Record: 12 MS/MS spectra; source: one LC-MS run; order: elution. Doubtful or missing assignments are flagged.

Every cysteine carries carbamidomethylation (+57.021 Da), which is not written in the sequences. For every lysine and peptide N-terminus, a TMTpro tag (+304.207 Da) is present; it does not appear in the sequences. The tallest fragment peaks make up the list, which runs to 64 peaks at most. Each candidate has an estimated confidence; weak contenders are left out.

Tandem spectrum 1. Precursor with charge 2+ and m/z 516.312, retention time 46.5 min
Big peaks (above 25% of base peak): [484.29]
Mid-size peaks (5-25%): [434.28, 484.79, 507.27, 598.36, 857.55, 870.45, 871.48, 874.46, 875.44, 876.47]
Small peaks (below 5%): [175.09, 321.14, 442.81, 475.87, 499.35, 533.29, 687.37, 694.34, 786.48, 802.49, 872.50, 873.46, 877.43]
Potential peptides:
  EVPGVAR (90%)
Identified fragments: y1 (175.09), y5 (499.35), y6 (598.36), b1 (434.28), b2 (533.29), b4 (687.37), b5 (786.48), b6 (857.55), precursor-H2O++ (507.27)

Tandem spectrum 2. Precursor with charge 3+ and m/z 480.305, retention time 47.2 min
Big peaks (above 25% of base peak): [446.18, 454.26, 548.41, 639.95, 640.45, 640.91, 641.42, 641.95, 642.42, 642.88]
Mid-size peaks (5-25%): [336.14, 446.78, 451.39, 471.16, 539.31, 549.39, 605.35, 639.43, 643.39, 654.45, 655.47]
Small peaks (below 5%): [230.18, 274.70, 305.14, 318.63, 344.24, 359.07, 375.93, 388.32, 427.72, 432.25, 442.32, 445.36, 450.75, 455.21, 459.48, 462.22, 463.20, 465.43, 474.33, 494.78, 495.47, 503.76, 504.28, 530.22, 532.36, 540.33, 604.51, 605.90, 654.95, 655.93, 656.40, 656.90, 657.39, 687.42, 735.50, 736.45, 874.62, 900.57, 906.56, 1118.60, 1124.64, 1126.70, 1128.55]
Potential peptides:
  AYPVRPK (90%)
Identified fragments: y1 (451.39), y2 (548.41), y2++ (274.70), b2 (539.31), b4 (735.50), b5++ (446.18), y3-NH3 (687.42), b5-NH3 (874.62), b2 isotope (540.33), y2 isotope (549.39), b4 isotope (736.45)

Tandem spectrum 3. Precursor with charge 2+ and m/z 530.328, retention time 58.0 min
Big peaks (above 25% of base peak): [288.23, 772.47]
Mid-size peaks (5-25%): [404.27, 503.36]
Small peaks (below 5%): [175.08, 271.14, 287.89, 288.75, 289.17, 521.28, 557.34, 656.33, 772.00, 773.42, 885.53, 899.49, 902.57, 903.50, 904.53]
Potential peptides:
  VVPGDLR (98%)
Identified fragments: y1 (175.08), y2 (288.23), y5 (557.34), y6 (656.33), b1 (404.27), b2 (503.36), b5 (772.47), b6 (885.53), y2-NH3 (271.14), precursor-H2O++ (521.28), b5 isotope (773.42)

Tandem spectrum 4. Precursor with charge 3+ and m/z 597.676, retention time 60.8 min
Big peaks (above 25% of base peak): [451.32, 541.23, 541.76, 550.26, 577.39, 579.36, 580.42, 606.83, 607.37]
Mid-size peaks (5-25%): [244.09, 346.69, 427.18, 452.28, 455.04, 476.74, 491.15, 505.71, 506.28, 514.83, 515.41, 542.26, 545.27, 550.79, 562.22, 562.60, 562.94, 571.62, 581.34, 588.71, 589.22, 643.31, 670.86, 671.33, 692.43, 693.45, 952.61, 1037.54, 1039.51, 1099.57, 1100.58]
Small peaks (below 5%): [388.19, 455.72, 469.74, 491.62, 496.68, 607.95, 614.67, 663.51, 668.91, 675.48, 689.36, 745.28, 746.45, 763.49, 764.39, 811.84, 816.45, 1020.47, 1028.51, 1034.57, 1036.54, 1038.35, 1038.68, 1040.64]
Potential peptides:
  ADTATYTALQK (99%)
Identified fragments: y1 (451.32), y2 (579.36), y3 (692.43), y4 (763.49), b2 (491.15), b4 (663.51), b7 (1028.51), b8 (1099.57), b8++ (550.26), b9++ (606.83), b10++ (670.86), y2-NH3 (562.22), y3-NH3 (675.48), b8-H2O++ (541.23), y1 isotope (452.28), y3 isotope (693.45)

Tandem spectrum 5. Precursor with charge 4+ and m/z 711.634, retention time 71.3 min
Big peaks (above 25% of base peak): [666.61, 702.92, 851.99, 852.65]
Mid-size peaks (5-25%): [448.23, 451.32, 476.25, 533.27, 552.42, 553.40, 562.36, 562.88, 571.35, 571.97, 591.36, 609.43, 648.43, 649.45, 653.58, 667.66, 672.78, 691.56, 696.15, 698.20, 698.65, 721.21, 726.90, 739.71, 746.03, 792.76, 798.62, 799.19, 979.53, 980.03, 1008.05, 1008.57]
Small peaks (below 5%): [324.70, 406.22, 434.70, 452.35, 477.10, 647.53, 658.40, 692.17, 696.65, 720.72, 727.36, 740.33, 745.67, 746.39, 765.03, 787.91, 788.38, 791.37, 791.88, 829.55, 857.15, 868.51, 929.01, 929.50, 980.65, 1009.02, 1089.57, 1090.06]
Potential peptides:
  VYVDAVINHTSAQPGTGYGGTK (99%)
Identified fragments: y1 (451.32), y2 (552.42), y3 (609.43), y5 (829.55), y9++ (571.35), y13++ (765.03), y19+++ (726.90), b13++ (851.99), b15++ (929.01), b16++ (979.53), b17++ (1008.05), y6-H2O (868.51), b3-H2O or y4-H2O (648.43), y4 or b3 (666.61), y1 isotope (452.35)

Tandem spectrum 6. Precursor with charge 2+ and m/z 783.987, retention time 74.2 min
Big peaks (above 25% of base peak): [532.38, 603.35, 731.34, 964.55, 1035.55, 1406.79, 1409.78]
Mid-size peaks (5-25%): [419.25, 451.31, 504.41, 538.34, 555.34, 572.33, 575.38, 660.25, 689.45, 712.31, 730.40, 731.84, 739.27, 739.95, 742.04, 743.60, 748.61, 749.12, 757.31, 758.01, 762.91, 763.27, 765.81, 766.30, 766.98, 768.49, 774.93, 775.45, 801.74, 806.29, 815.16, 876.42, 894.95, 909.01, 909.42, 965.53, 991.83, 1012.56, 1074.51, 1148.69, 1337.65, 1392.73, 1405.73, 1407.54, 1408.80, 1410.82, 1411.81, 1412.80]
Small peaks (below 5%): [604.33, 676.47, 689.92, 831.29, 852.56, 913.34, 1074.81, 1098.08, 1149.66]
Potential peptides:
  NLAPVGGVPLVAR (99%)
Identified fragments: y5 (555.34), y8 (768.49), y10 (964.55), y11 (1035.55), y12 (1148.69), b1 (419.25), b2 (532.38), b3 (603.35), b8 (1012.56), b12 (1392.73), y5-NH3 (538.34), a2 (504.41), a3 (575.38), precursor-H2O++ (774.93), b3 isotope (604.33), y10 isotope (965.53), y12 isotope (1149.66)

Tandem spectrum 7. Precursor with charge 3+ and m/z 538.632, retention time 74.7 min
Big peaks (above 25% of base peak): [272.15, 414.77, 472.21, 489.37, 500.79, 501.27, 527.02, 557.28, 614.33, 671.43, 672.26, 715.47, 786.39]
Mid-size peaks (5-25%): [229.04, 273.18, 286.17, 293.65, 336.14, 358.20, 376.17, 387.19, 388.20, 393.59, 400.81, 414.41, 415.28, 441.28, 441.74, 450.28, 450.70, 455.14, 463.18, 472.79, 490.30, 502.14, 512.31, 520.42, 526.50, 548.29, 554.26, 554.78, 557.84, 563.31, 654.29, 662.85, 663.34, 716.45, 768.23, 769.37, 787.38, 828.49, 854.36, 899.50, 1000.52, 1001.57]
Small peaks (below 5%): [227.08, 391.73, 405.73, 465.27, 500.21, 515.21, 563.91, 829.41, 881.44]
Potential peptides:
  ALPELDGLNDPR (99%)
Identified fragments: y2 (272.15), y3 (387.19), y4 (501.27), y5 (614.33), y6 (671.43), y6++ (336.14), y7 (786.39), y7++ (393.59), y8 (899.50), y8++ (450.28), y10++ (563.31), b1 (376.17), b2 (489.37), b4 (715.47), b4++ (358.20), b5 (828.49), b5++ (414.77), b6++ (472.21), b7 (1000.52), b7++ (500.79), b8++ (557.28), y6-NH3 (654.29), y7-NH3 (769.37), y8-H2O (881.44), y8-H2O++ (441.28), y10-H2O++ (554.26), b8-H2O++ (548.29), b10-H2O++ (662.85), y3 isotope (388.20), b2 isotope (490.30), y4 isotope (502.14), y6 isotope (672.26), b4 isotope (716.45), y7 isotope (787.38), b5 isotope (829.41), b7 isotope (1001.57)

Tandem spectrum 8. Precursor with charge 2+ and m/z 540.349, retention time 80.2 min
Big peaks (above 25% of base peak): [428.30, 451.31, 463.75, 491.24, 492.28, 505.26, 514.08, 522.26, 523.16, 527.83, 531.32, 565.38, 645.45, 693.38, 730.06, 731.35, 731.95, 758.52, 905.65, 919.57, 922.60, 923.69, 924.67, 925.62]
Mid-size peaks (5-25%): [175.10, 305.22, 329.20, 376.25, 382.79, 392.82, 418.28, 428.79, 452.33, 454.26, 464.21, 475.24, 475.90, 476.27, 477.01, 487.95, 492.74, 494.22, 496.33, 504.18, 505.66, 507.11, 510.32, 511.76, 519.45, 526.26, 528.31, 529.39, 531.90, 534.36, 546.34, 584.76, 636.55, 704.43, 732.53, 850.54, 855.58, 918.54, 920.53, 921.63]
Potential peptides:
  AVAVLFR (90%)
Identified fragments: y1 (175.10), y4 (534.36), y6 (704.43), b1 (376.25), b2 (475.24), b3 (546.34), b4 (645.45), b5 (758.52), b6 (905.65), y2-NH3 (305.22), y3-NH3 (418.28), b3-H2O (528.31), precursor-H2O++ (531.32)

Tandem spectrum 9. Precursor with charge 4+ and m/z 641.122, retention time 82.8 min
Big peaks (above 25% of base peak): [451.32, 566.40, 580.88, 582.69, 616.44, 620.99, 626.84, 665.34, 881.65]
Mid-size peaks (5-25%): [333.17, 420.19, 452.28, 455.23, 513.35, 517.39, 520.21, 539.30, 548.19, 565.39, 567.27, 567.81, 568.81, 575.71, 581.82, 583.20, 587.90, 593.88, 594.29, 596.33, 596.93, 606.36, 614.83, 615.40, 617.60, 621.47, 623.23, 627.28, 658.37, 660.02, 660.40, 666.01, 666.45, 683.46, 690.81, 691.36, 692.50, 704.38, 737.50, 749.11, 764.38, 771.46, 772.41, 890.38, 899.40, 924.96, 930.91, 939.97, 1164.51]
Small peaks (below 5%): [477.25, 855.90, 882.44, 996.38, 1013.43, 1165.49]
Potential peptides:
  VIVPPNTEGTALDVSVVDK (90%)
Identified fragments: y1 (451.32), y2 (566.40), y3 (665.34), y3++ (333.17), y4 (764.38), y11++ (704.38), y15++ (924.96), b2 (517.39), b3 (616.44), b9++ (606.36), b12++ (749.11), b14++ (855.90), b15++ (899.40), b11-H2O++ (683.46), y1 isotope (452.28), y2 isotope (567.27), b3 isotope (617.60)

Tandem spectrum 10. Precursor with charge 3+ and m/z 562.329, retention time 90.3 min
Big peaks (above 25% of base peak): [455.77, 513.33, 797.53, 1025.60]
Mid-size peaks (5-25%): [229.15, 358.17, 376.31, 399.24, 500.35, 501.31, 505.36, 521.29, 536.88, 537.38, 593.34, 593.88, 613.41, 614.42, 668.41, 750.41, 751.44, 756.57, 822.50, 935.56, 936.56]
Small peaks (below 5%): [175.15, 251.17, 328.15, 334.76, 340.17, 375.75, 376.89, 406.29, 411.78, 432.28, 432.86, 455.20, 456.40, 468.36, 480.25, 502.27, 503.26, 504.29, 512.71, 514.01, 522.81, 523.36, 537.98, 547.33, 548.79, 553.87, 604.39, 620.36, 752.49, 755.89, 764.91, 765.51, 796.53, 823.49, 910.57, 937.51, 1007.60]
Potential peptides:
  LEGFAIHLPLDR (45%)
  LEGFALHLPLDR (45%)
The I/L forms fit the peaks equally well.
Identified fragments (best match): y4 (500.35), y5 (613.41), y6 (750.41), y6++ (375.75), b4 (751.44), b5 (822.50), b6 (935.56), b7++ (536.88), b8++ (593.34), y4 isotope (501.31), b4 isotope (752.49), b5 isotope (823.49)

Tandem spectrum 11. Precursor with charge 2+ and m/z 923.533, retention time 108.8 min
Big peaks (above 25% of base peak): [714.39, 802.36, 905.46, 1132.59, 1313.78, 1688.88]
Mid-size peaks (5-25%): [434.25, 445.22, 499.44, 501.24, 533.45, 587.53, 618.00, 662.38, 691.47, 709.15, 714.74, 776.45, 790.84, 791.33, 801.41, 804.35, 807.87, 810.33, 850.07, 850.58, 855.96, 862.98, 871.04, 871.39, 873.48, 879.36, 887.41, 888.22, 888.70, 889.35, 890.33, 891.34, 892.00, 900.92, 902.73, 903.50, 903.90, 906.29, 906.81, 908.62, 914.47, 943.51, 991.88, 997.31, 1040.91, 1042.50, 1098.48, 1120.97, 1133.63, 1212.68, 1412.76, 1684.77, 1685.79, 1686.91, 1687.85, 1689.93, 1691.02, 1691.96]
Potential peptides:
  EVTGLVNDLIELAR (99%)
Identified fragments: y6 (714.39), y8 (943.51), y9 (1042.50), y11 (1212.68), y12 (1313.78), y13 (1412.76), b1 (434.25), b4 (691.47), b5 (804.35), b6 (903.50), b8 (1132.59), a5 (776.45), precursor-H2O++ (914.47), b8 isotope (1133.63)

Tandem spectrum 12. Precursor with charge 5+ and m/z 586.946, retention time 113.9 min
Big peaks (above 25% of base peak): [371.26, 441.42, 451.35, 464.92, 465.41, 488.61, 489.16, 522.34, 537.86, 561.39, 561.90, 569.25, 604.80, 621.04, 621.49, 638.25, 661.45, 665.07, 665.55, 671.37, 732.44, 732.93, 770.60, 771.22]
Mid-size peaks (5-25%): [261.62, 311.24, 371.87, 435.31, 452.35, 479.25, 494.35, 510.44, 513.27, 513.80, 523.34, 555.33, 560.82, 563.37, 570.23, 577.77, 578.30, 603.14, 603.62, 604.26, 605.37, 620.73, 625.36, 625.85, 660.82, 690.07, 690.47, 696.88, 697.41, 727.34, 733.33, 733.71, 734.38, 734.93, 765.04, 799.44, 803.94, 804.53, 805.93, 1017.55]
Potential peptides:
  KDADAVLAAFAETVGEIVAK (99%)
Identified fragments: y1 (451.35), y2 (522.34), y3 (621.49), y3++ (311.24), y7++ (510.44), y8++ (560.82), y9++ (625.36), y10++ (660.82), b5++ (555.33), b6++ (604.80), b8++ (696.88), b9++ (732.44), y4 or y11++ (734.38), y1 isotope (452.35), y2 isotope (523.34)

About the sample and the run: The sample was taken from Streptomyces formicae. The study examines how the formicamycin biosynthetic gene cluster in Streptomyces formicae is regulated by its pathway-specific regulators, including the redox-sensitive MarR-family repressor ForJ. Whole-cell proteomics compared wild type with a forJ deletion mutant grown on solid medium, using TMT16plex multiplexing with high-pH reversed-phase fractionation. Sample conditions: material: whole-cell biomass; medium: SFM agar; time: 5 days growth. The protease here was trypsin. The instrument in this experiment was Orbitrap Eclipse; ions were fragmented by CID. Fragments were measured at unit resolution, so match them within 0.5 m/z.